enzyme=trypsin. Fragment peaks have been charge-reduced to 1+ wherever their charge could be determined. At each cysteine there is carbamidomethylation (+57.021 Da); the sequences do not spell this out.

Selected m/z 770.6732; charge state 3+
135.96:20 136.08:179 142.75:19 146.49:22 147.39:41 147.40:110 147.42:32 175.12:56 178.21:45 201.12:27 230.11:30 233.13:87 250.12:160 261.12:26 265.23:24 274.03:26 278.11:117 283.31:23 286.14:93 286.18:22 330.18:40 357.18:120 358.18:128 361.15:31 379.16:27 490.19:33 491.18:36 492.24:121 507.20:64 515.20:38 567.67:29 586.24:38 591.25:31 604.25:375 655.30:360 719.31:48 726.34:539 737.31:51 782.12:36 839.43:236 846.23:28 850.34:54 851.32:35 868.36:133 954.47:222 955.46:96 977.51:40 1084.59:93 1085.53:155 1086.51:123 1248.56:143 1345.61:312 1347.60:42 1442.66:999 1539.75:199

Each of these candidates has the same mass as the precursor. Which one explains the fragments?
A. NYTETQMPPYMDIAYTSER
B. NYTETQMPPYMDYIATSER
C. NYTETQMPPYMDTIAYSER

A

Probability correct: 0.99
Interpreted peaks: {"Y immonium": 136.08, "y1": 175.12, "TQ internal": 230.11, "PY-CO internal": 233.13, "a2": 250.12, "PY internal": 261.12, "b2": 278.11, "PPY internal": 358.18, "b3-H2O": 361.15, "b3": 379.16, "b4-H2O": 490.19, "b4-NH3": 491.18, "y4": 492.24, "b5-H2O": 591.25, "PPYMD internal": 604.25, "y5": 655.30, "b6-H2O": 719.31, "y6": 726.34, "b6": 737.31, "y7": 839.43, "b7-H2O": 850.34, "b7-NH3": 851.32, "b7": 868.36, "y8": 954.47, "y10": 1248.56, "y11": 1345.61, "y12": 1442.66}